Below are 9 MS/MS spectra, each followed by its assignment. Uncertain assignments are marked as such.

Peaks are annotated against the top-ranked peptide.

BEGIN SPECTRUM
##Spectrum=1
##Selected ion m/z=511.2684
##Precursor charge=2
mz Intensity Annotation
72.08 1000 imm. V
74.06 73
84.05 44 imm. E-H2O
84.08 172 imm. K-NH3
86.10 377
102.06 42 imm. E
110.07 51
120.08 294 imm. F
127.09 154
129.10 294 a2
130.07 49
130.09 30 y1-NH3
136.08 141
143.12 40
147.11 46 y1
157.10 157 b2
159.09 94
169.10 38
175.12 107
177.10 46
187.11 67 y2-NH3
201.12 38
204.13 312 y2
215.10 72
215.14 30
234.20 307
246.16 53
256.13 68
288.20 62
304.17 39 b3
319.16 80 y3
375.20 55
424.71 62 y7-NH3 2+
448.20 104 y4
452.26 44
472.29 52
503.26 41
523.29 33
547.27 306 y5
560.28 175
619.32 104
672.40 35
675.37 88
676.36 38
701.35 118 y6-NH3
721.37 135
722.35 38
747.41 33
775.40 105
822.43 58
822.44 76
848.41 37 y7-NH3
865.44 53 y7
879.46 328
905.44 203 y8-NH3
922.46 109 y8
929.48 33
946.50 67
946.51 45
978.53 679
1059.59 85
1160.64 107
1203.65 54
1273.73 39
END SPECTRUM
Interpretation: VGFK(carb)VEDGK
Confidence: 90%
PTMs: carbamylation on K4
Monoisotopic mass: 1020.5240 Da
Cleavages seen: 8 of 8
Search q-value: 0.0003
Residues whose order the peaks leave open: none

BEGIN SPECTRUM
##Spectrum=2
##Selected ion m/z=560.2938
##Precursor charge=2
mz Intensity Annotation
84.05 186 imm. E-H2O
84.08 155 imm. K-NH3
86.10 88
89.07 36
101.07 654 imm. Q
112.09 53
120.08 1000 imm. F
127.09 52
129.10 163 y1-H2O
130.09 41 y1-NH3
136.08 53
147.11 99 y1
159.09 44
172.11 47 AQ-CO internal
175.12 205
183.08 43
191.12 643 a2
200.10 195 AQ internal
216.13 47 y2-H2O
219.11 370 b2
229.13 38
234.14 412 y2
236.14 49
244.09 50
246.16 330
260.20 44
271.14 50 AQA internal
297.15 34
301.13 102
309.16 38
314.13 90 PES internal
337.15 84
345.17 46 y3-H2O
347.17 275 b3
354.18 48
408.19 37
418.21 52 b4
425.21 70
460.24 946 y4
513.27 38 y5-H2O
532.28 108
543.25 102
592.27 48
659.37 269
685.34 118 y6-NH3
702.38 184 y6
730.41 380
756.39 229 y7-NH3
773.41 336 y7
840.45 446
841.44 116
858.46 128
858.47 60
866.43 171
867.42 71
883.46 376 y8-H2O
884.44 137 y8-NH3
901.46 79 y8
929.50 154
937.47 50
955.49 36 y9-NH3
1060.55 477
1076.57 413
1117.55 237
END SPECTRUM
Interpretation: FAQAK(carb)APESK
Confidence: 90%
PTMs: carbamylation on K5
Monoisotopic mass: 1118.5720 Da
Cleavages seen: 6 of 9
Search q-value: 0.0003
Residues whose order the peaks leave open: F1-A2, K5-A6, P7-E8

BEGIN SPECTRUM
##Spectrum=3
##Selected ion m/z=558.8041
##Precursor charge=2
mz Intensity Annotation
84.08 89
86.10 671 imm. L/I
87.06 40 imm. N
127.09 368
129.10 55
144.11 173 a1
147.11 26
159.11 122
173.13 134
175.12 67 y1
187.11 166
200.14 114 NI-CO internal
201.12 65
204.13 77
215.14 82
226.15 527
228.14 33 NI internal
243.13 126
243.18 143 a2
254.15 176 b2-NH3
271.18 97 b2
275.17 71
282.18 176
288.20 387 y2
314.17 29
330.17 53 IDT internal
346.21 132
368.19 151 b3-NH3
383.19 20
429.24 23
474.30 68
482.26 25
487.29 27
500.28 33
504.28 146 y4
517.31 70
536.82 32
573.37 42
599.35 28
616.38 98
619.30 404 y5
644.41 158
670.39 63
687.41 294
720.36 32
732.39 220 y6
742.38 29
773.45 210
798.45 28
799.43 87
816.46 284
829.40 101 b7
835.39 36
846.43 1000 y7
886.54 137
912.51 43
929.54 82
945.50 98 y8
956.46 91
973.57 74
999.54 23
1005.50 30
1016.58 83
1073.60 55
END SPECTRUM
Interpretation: K(carb)VNIDTDLR
Confidence: 90%
PTMs: carbamylation on K1
Monoisotopic mass: 1115.5935 Da
Cleavages seen: 7 of 8
Residues whose order the peaks leave open: T6-D7

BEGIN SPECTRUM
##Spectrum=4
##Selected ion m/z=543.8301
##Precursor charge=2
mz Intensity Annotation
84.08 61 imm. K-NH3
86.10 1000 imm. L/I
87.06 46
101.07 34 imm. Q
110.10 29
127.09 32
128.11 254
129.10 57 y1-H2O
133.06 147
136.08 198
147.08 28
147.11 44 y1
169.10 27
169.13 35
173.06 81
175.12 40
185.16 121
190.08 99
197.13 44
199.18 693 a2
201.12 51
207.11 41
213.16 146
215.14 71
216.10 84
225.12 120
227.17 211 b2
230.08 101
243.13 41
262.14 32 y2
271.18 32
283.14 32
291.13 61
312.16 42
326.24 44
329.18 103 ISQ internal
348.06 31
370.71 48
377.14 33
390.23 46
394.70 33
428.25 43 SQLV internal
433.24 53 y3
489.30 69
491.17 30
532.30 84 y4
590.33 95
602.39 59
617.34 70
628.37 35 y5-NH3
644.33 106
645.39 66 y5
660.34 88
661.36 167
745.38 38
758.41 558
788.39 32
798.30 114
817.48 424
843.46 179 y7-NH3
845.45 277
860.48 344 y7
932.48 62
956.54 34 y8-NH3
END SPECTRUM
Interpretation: IISQLVK(carb)DK
Confidence: 90%
PTMs: carbamylation on K7
Monoisotopic mass: 1085.6445 Da
Cleavages seen: 6 of 8
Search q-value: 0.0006
Residues whose order the peaks leave open: S3-Q4

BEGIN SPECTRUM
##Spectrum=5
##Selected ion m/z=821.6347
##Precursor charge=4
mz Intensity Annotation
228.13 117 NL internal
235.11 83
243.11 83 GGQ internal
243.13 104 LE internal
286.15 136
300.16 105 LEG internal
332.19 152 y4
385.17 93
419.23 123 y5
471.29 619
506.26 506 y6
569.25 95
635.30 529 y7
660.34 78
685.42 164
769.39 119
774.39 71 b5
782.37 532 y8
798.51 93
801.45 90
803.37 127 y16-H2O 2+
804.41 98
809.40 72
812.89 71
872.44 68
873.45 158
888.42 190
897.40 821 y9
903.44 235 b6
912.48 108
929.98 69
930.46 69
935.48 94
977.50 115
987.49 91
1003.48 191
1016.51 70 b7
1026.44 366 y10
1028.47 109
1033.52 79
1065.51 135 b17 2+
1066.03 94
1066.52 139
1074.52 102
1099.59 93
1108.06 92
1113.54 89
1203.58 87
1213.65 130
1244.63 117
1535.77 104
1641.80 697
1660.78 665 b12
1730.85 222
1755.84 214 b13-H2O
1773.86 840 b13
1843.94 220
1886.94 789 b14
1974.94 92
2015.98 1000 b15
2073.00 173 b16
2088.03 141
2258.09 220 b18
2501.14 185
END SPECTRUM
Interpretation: M(ox)RLEK(succ)EIETYHNLLEGGQEDFESSGAGK
Confidence: 85%
Competing matches: something unlisted, probability 15%
PTMs: oxidation on M1 and succinylation on K5
Monoisotopic mass: 3282.4987 Da
Cleavages seen: 16 of 27
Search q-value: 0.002
Residues whose order the peaks leave open: M1-K5, E8-N12, G25-K28

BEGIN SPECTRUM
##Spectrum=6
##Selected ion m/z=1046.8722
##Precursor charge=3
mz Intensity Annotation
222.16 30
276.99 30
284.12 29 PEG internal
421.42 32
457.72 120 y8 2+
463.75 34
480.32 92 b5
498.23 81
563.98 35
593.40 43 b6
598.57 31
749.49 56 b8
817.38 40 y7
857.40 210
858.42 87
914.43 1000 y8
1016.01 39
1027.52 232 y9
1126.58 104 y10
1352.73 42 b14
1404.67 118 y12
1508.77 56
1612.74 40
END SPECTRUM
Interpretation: LGIPVIGVVDTNSSPEGVDYVIPGND(cam)DAIR
Confidence: 20%
Competing matches: LGIPVIGVVDTNSSPEGVDYVIPGNDD(cam)AIR, probability 20%; something unlisted, probability 60%
The fragments leave the site open.

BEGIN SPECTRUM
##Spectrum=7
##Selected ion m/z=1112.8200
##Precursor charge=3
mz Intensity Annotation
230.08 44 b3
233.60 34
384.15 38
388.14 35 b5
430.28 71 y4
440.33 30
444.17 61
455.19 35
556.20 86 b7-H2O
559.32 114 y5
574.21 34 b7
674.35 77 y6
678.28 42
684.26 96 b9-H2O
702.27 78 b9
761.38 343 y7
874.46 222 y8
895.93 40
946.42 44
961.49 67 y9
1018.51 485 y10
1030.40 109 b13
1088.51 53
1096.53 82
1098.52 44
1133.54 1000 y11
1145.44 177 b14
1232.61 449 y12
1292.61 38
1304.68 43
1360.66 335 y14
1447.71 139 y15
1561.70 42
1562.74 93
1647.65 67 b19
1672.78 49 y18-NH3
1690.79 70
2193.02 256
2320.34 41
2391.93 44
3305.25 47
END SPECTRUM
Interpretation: GGDASGEGAN(deam)GGVDPNAGYGANSGAVDGSLSDEAALR
Confidence: 98%
PTMs: deamidation on N10
Monoisotopic mass: 3335.4410 Da
Cleavages seen: 18 of 36
Residues whose order the peaks leave open: G1-D3, A4-S5, G6-E7, G8-A9, N10-V13, P15-Y19, G20-N22, G24-A25, A34-R37

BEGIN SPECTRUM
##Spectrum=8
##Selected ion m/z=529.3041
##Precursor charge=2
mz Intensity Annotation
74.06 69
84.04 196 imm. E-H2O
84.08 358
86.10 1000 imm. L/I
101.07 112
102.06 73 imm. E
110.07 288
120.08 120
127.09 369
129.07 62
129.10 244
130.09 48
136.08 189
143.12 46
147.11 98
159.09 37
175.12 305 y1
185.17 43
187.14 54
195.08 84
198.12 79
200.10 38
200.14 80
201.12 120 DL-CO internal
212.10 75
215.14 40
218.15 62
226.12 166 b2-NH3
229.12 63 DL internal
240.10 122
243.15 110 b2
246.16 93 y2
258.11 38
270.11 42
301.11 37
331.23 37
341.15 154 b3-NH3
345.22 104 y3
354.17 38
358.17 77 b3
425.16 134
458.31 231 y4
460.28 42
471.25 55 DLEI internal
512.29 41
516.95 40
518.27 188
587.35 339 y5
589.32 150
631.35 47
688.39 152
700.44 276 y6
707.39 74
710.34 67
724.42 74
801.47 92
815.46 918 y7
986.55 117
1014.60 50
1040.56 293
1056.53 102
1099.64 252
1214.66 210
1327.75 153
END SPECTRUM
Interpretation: AK(carb)DLEIVAR
Confidence: 85%
Competing matches: something unlisted, probability 15%
PTMs: carbamylation on K2
Monoisotopic mass: 1056.5928 Da
Cleavages seen: 7 of 8
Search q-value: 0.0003
Residues whose order the peaks leave open: A1-K2

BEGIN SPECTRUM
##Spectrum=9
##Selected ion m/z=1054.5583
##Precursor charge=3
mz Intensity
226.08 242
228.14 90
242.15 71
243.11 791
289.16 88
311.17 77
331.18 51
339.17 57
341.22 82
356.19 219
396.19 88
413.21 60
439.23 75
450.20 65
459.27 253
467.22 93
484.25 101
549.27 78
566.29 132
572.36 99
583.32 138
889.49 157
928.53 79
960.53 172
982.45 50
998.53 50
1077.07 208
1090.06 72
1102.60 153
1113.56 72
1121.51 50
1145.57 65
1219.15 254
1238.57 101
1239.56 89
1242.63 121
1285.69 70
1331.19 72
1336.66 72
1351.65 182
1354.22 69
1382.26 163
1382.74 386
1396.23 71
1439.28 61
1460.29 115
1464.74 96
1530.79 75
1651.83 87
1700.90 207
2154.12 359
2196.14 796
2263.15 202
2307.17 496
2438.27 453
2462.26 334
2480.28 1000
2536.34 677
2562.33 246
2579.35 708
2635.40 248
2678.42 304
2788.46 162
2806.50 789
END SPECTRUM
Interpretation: unassigned

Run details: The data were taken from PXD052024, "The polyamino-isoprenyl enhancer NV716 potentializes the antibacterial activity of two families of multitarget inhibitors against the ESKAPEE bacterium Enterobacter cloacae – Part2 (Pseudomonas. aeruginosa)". organism=Pseudomonas aeruginosa BWHPSA046. The digest was prepared with trypsin. What were the spectra measured on? Q Exactive Plus. The peak lists were processed by MaxQuant, which moves fragments of known charge to their 1+ m/z.